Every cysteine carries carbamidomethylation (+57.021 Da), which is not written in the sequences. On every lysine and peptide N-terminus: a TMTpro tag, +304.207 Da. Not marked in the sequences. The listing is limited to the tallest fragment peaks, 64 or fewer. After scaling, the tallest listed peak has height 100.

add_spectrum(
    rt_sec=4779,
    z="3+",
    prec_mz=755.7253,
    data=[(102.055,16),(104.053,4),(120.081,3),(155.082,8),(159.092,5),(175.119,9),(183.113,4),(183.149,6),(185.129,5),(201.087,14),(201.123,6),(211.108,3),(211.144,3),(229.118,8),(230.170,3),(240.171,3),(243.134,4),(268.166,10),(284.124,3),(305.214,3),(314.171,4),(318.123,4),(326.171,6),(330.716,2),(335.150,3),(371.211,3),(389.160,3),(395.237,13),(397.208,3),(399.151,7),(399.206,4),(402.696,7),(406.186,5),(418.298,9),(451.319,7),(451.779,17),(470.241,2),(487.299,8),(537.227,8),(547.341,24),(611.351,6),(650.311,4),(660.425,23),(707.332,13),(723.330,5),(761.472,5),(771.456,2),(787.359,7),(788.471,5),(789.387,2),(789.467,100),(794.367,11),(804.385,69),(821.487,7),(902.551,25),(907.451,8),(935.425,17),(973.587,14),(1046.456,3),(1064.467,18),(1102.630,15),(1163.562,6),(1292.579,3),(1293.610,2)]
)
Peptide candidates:
- LELELAEVEMPGLMACR | 99%
Matched intensity: 78%; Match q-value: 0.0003; Precursor neutral mass: 2264.154 Da; Order not shown by the fragments: none
Annotated peaks: imm. E = 102.055, imm. M = 104.053, int PG = 155.082, y1 = 175.119, int LA = 185.129, int AE = 201.087, int EV-CO = 201.123, int EV-H2O = 211.108, int EV = 229.118, int EL = 243.134, int PGL = 268.166, whole tag = 305.214, int ELA = 314.171, y2-NH3 = 318.123, y2 = 335.150, y3-NH3 = 389.160, int MPGL = 399.206, y7++ = 402.696, y3 = 406.186, b1 = 418.298, int PGLMA = 470.241, y4 = 537.227, b2 = 547.341, y5 = 650.311, b3 = 660.425, y6 = 707.332, a4 = 761.472, b4-H2O = 771.456, y7-NH3 = 787.359, b4 = 789.467, y14-H2O++ = 794.367, y7 = 804.385, b5 = 902.551, y8 = 935.425, b6 = 973.587, y9-H2O = 1046.456, y9 = 1064.467, b7 = 1102.630, y11 = 1292.579

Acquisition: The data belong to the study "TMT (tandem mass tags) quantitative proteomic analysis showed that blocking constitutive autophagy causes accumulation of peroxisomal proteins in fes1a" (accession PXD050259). Sample organism: Arabidopsis thaliana. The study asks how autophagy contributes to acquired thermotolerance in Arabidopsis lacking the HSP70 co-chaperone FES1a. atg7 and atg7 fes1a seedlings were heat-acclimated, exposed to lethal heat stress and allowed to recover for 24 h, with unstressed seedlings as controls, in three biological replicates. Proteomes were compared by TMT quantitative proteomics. Recorded for this sample: material: seedlings; medium: MS solid medium. Digestion protease: trypsin. Instrument = Q Exactive HF; fragmentation = HCD.